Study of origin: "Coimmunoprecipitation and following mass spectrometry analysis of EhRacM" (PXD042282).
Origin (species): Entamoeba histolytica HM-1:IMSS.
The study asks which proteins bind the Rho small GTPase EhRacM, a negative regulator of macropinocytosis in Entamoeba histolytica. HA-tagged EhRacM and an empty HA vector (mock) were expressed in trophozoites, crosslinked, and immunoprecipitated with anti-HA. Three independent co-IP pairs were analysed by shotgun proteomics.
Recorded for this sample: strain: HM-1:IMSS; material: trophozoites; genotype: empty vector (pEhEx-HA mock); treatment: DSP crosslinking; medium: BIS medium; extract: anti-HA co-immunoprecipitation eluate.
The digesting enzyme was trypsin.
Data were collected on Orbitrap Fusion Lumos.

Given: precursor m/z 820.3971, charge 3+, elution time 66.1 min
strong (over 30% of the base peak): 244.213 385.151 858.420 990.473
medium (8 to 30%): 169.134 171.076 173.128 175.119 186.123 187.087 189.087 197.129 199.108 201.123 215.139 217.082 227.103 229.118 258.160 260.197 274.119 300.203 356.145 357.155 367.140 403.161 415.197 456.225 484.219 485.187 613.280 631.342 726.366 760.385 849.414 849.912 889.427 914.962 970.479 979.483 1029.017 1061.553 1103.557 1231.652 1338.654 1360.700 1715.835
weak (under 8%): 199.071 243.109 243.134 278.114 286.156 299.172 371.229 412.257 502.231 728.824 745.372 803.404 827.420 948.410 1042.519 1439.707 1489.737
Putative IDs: {"ESWVELPEEEKITEENQELK": "99%"}
Mods: none
Elemental formula: C107H167N25O41
Calculated mass: 2458.1751 Da
Explained intensity: 75%
Backbone bonds with an ion: 14 of 19
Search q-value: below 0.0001
Source protein: Gelsolin repeat protein, putative (EHI_009570, C4LZ32)
Protein positions: 1118-1137
Stretches of unproven order: E1-S2, P7-E8, N16-E18, L19-K20
Fragment ions:
| m/z | ion |
|---|---|
| 260.197 | y2 |
| 631.342 | y5 |
| 760.385 | y6 |
| 889.427 | y7 |
| 990.473 | y8 |
| 1103.557 | y9 |
| 1231.652 | y10 |
| 1360.700 | y11 |
| 1489.737 | y12 |
| 745.372 | y12^2 |
| 1715.835 | y14 |
| 858.420 | y14^2 |
| 914.962 | y15^2 |
| 979.483 | y16^2 |
| 1029.017 | y17^2 |
| 217.082 | b2 |
| 403.161 | b3 |
| 502.231 | b4 |
| 371.229 | y3-H2O |
| 849.414 | y14-H2O^2 |
| 849.912 | y14-NH3^2 |
| 970.479 | y16-H2O^2 |
| 199.071 | b2-H2O |
| 385.151 | b3-H2O |
| 484.219 | b4-H2O |
| 189.087 | a2 |
| 197.129 | internal IT-H2O |
| 199.108 | internal PE-CO |
| 201.123 | internal VE-CO |
| 215.139 | internal IT |
| 227.103 | internal PE |
| 229.118 | internal VE |
| 243.109 | internal NQ |
| 243.134 | internal EL |
| 258.160 | internal WV-CO |
| 274.119 | internal SW |
| 286.156 | internal WV |
| 356.145 | internal PEE |
| 415.197 | internal WVE |
| 485.187 | internal PEEE |
| 613.280 | internal PEEEK |
| 726.366 | internal PEEEKI |